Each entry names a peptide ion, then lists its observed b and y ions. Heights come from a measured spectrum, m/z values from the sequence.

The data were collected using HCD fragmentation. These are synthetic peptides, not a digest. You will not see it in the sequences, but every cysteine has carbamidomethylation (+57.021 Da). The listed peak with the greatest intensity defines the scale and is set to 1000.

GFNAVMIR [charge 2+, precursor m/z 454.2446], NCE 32
175.119[512] "y1";
205.097[152] "b2";
288.203[149] "y2";
319.140[107] "b3";
419.243[592] "y3";
518.312[648] "y4";
589.349[552] "y5";
703.392[1000] "y6"

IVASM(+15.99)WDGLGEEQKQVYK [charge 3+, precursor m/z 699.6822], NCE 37
147.113[365] "y1";
213.160[1000] "b2";
284.197[116] "b3";
310.176[671] "y2";
371.229[18] "b4";
409.245[180] "y3";
526.275[16] "y8 2+";
537.303[219] "y4";
554.785[114] "y9 2+";
611.327[18] "y10 2+";
639.838[200] "y11 2+";
665.398[209] "y5";
697.352[110] "y12 2+";
790.391[131] "y13 2+";
793.457[122] "y6";
863.909[28] "y14 2+";
907.425[39] "y15 2+";
922.499[169] "y7";
1051.542[79] "y8";
1108.563[435] "y9";
1221.647[58] "y10";
1278.669[213] "y11";
1393.696[144] "y12";
1579.775[57] "y13"

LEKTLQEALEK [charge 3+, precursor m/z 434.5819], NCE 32
147.113[1000] "y1";
230.642[28] "y4 2+";
243.134[460] "b2";
276.155[646] "y2";
293.184[48] "b5 2+";
359.193[205] "y6 2+";
371.229[139] "b3";
389.239[562] "y3";
457.253[65] "b8 2+";
460.277[752] "y4";
472.277[247] "b4";
530.306[542] "y9 2+";
585.361[106] "b5";
589.319[856] "y5";
594.827[299] "y10 2+";
717.378[514] "y6";
830.462[548] "y7";
842.462[48] "b7";
913.499[275] "b8";
931.509[957] "y8"

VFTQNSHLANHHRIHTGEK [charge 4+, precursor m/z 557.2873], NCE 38
147.113[680] "y1";
247.144[453] "b2";
276.155[106] "y2";
333.177[386] "y3";
348.192[57] "b3";
434.225[652] "y4";
489.267[199] "y8 2+";
517.275[98] "y13 3+";
546.285[100] "y14 3+";
556.778[371] "b10 2+";
557.797[654] "y9 2+";
571.283[430] "y5";
584.300[211] "y15 3+";
614.818[227] "y10 2+";
650.337[663] "y11 2+";
660.668[301] "y17 3+";
684.367[95] "y6";
706.879[726] "y12 2+";
775.408[637] "y13 2+";
818.924[499] "y14 2+";
840.469[303] "y7";
875.946[1000] "y15 2+";
939.975[183] "y16 2+";
977.528[457] "y8";
1114.586[119] "y9";
1228.629[92] "y10";
1299.667[214] "y11";
1412.751[74] "y12"

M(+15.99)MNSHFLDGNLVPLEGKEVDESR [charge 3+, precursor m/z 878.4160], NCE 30
175.119[97] "y1";
262.151[63] "y2";
391.194[160] "y3";
506.221[61] "y4";
582.234[353] "b10 2+";
605.289[70] "y5";
629.817[604] "y11 2+";
638.776[195] "b11 2+";
734.332[173] "y6";
877.370[96] "b7";
919.448[274] "y8";
1048.491[103] "y9";
1161.575[65] "y10";
1163.461[252] "b10";
1258.627[1000] "y11";
1276.545[178] "b11";
1375.613[83] "b12"

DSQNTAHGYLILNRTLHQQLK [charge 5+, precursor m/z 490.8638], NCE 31
147.113[267] "y1";
203.066[225] "b2";
260.197[105] "y2";
327.190[61] "y5 2+";
388.255[62] "y3";
406.170[55] "b8 2+";
417.582[117] "y10 3+";
434.256[47] "y7 2+";
455.277[133] "y11 3+";
492.972[96] "y12 3+";
516.314[149] "y4";
566.333[95] "y14 3+";
569.328[323] "y9 2+";
612.020[379] "y15 3+";
625.870[1000] "y10 2+";
635.699[121] "y16 3+";
653.373[86] "y5";
669.381[152] "y17 3+";
682.412[497] "y11 2+";
707.396[88] "y18 3+";
738.954[252] "y12 2+";
792.400[49] "b14 2+";
820.486[81] "y13 2+";
848.996[194] "y14 2+";
917.526[50] "y15 2+"

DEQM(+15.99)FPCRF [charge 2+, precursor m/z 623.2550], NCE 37
166.086[28] "y1";
245.077[146] "b2";
290.139[32] "y4 2+";
322.187[79] "y2";
373.135[200] "b3";
482.218[99] "y3";
520.171[61] "b4";
579.271[1000] "y4";
726.339[446] "y5";
873.375[125] "y6";
1001.433[32] "y7"

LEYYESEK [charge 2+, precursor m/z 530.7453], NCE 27
147.113[27] "y1";
243.134[889] "b2";
276.155[23] "y2";
328.150[11] "y5 2+";
363.187[127] "y3";
406.197[49] "b3";
409.682[82] "y6 2+";
492.230[110] "y4";
569.261[4] "b4";
655.293[220] "y5";
698.303[2] "b5";
785.335[1] "b6";
818.357[1000] "y6";
914.378[1] "b7";
947.399[247] "y7"

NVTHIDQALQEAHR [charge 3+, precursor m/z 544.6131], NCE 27
156.593[11] "y2 2+";
175.119[139] "y1";
192.111[20] "y3 2+";
214.119[200] "b2";
312.178[66] "y2";
315.166[48] "b3";
320.662[96] "y5 2+";
377.204[111] "y6 2+";
383.215[239] "y3";
404.701[210] "b7 2+";
412.722[70] "y7 2+";
440.220[281] "b8 2+";
452.225[55] "b4";
476.752[56] "y8 2+";
496.762[38] "b9 2+";
512.258[606] "y4";
534.265[72] "y9 2+";
565.309[39] "b5";
590.807[158] "y10 2+";
625.312[30] "b11 2+";
640.316[1000] "y5";
659.337[306] "y11 2+";
680.336[65] "b6";
709.860[983] "y12 2+";
729.360[34] "b13 2+";
753.400[251] "y6";
759.395[52] "y13 2+";
808.395[236] "b7";
824.437[76] "y7";
879.432[718] "b8";
992.516[150] "b9";
1067.523[53] "y9";
1180.607[28] "y10"

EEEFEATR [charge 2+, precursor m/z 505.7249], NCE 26
175.119[124] "y1";
238.627[10] "y4 2+";
259.092[179] "b2";
276.167[311] "y2";
312.161[152] "y5 2+";
347.204[940] "y3";
376.682[36] "y6 2+";
388.135[23] "b3";
441.204[10] "y7 2+";
476.246[1000] "y4";
535.203[11] "b4";
623.315[813] "y5";
664.246[5] "b5";
735.283[3] "b6";
752.357[604] "y6";
881.400[36] "y7"

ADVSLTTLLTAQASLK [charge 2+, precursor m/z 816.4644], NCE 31
147.113[92] "y1";
187.071[93] "b2";
260.197[63] "y2";
286.140[171] "b3";
347.229[164] "y3";
373.172[185] "b4";
418.266[203] "y4";
486.256[94] "b5";
546.325[192] "y5";
587.304[57] "b6";
617.362[329] "y6";
688.351[33] "b7";
718.409[662] "y7";
801.435[51] "b8";
831.493[885] "y8";
944.578[462] "y9";
1045.625[631] "y10";
1146.673[1000] "y11";
1259.757[222] "y12";
1346.789[245] "y13";
1445.857[20] "y14"